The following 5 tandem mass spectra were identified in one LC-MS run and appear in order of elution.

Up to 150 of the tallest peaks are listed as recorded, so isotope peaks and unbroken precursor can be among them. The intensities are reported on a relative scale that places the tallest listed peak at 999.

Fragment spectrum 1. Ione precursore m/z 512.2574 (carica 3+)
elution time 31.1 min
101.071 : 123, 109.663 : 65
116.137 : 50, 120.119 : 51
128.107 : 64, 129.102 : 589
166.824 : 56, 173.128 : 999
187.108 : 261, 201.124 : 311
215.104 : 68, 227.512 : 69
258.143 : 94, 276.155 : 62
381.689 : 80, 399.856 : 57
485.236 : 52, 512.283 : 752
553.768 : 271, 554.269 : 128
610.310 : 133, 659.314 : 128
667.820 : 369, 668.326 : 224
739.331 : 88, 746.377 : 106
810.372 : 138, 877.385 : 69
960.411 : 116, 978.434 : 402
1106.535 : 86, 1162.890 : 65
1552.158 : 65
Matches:
1. TVDIKTDNKDEEK (0.99)
Modifications: none
Calculated monoisotopic mass: 1533.7522 Da
Share of listed intensity explained: 71%
Cleavages seen: 7 of 12
Source protein: ATP synthase subunit K, mitochondrial (ATP19, P81451)
Observed mass: 1533.750 Da
Peaks accounted for: 276.155 is y2, 381.689 is y6(2+), 877.385 is y7, 978.434 is y8, 1106.535 is y9, 553.768 is y9(2+), 610.310 is y10(2+), 667.820 is y11(2+), 201.124 is b2, 129.102 is y1-H2O, 258.143 is y2-H2O, 960.411 is y8-H2O, 659.314 is y11-NH3(2+), 173.128 is a2, 187.108 is internal VD-CO, 215.104 is internal VD, 554.269 is y9(2+) iso1, 668.326 is y11(2+) iso1

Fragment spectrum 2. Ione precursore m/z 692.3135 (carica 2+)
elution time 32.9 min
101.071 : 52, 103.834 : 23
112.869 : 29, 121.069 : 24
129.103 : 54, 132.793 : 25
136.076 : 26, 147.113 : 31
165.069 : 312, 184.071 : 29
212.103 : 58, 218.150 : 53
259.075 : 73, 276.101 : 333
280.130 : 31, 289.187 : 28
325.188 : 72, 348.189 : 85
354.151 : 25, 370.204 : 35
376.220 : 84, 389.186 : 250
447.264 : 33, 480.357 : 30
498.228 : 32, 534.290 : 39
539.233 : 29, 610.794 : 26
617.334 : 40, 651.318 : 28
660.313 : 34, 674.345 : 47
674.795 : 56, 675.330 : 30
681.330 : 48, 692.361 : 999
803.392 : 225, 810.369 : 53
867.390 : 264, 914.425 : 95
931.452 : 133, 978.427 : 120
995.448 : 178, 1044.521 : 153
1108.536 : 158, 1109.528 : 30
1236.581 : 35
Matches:
1. M[Oxidation]QLQGEM[Oxidation]SASAAK (0.99)
Modifications: oxidation on M1 and oxidation on M7
Calculated monoisotopic mass: 1382.6170 Da
Share of listed intensity explained: 52%
Cleavages seen: 11 of 12
Source protein: Mitochondrial oxaloacetate transport protein (OAC1, P32332)
Observed mass: 1382.612 Da
Peaks accounted for: 147.113 is y1, 218.150 is y2, 289.187 is y3, 376.220 is y4, 534.290 is y6, 681.330 is y7, 810.369 is y8, 867.390 is y9, 995.448 is y10, 498.228 is y10(2+), 1108.536 is y11, 1236.581 is y12, 276.101 is b2, 389.186 is b3, 129.103 is y1-H2O, 803.392 is y9-CH4SO, 931.452 is y10-CH4SO, 978.427 is y10-NH3, 212.103 is b2-CH4SO, 259.075 is b2-NH3, 325.188 is b3-CH4SO, 660.313 is precursor-CH4SO(2+), 101.071 is imm(Q)

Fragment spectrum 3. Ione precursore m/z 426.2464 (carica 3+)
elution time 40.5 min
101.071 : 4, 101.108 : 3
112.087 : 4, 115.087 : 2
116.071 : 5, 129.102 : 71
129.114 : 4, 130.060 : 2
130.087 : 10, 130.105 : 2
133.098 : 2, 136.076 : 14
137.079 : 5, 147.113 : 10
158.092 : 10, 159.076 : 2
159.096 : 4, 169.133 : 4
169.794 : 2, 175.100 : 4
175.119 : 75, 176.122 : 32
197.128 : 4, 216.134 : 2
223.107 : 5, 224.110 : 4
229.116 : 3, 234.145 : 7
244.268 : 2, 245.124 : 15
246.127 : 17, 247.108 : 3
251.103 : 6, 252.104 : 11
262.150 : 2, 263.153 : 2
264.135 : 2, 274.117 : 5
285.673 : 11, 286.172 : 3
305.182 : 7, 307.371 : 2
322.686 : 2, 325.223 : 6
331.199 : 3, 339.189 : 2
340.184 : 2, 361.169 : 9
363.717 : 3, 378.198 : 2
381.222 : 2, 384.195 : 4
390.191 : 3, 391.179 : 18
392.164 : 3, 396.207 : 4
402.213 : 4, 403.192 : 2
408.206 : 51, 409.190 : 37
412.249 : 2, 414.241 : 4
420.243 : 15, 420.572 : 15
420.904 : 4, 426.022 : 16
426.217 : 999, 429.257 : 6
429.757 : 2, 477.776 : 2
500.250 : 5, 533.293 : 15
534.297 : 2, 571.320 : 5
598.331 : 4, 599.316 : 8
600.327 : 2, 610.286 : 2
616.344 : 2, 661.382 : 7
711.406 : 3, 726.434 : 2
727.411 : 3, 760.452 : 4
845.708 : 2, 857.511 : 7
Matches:
1. QYKPVKIDASK (0.99)
Modifications: none
Calculated monoisotopic mass: 1275.7187 Da
Share of listed intensity explained: 15%
Cleavages seen: 8 of 10
Source protein: ATP synthase subunit d, mitochondrial (ATP7, P30902)
Observed mass: 1275.717 Da
Peaks accounted for: 147.113 is y1, 234.145 is y2, 305.182 is y3, 533.293 is y5, 661.382 is y6, 331.199 is y6(2+), 760.452 is y7, 429.257 is y8(2+), 616.344 is b5, 857.511 is b7, 129.102 is y1-H2O, 130.087 is y1-NH3, 216.134 is y2-H2O, 322.686 is y6-NH3(2+), 274.117 is b2-H2O, 402.213 is b3-H2O, 403.192 is b3-NH3, 500.250 is b4-NH3, 598.331 is b5-H2O, 599.316 is b5-NH3, 726.434 is b6-H2O, 727.411 is b6-NH3, 363.717 is b6-H2O(2+), 477.776 is b8-H2O(2+), 101.071 is a1, 264.135 is a2, 420.243 is precursor-H2O(3+), 420.572 is precursor-NH3(3+), 325.223 is internal KPV, 101.108 is imm(K), 136.076 is imm(Y), 420.904 is precursor-NH3(3+) iso1, 429.757 is y8(2+) iso1, 534.297 is y5 iso1

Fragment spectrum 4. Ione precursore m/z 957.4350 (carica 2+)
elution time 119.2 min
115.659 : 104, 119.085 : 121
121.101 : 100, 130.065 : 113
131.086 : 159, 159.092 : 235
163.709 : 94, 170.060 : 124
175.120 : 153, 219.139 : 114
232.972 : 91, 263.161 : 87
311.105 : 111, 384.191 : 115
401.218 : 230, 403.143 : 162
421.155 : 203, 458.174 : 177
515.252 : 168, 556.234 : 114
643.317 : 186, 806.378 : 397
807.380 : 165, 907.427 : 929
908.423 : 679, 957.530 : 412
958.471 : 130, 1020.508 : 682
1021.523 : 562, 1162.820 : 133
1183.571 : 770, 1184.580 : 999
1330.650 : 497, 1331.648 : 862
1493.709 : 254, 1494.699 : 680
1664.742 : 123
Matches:
1. WSM[Oxidation]YFYITYQNPER (0.90)
Modifications: oxidation on M3
Calculated monoisotopic mass: 1912.8454 Da
Share of listed intensity explained: 63%
Cleavages seen: 10 of 13
Source protein: PUP1 protein homolog (YIL077C, P40508)
Observed mass: 1912.855 Da
Peaks accounted for: 175.120 is y1, 401.218 is y3, 515.252 is y4, 643.317 is y5, 806.378 is y6, 907.427 is y7, 1020.508 is y8, 1183.571 is y9, 1330.650 is y10, 1493.709 is y11, 421.155 is b3, 384.191 is y3-NH3, 403.143 is b3-H2O, 311.105 is internal M[Oxidation]Y, 458.174 is internal M[Oxidation]YF, 159.092 is imm(W), 807.380 is y6 iso1, 908.423 is y7 iso1, 1184.580 is y9 iso1

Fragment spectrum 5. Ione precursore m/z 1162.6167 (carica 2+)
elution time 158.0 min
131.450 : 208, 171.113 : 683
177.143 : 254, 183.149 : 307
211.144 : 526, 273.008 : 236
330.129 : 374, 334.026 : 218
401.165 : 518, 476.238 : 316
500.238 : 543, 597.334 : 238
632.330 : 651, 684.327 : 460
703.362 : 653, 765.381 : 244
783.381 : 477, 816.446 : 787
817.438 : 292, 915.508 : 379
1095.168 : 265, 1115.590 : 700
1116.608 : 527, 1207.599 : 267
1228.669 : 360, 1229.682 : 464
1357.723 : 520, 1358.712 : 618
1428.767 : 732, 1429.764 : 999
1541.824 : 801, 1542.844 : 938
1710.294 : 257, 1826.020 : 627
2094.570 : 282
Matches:
1. VAVDDPSVLAEVEAVLAGIEAEK (0.90)
Modifications: none
Calculated monoisotopic mass: 2323.2159 Da
Share of listed intensity explained: 45%
Cleavages seen: 8 of 22
Source protein: Hexose transporter (HXT7, A6ZYU3)
Observed mass: 2323.219 Da
Peaks accounted for: 476.238 is y4, 1228.669 is y12, 1357.723 is y13, 1428.767 is y14, 1541.824 is y15, 171.113 is b2, 500.238 is b5, 684.327 is b7, 783.381 is b8, 765.381 is b8-H2O, 330.129 is internal VDD, 401.165 is internal AVDD, 1229.682 is y12 iso1, 1429.764 is y14 iso1

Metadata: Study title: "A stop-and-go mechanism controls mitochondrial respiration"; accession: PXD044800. The sample was obtained from Saccharomyces cerevisiae. Sample conditions: material: mitochondria. Digestion was done with trypsin. The instrument in this experiment was Orbitrap Exploris 480.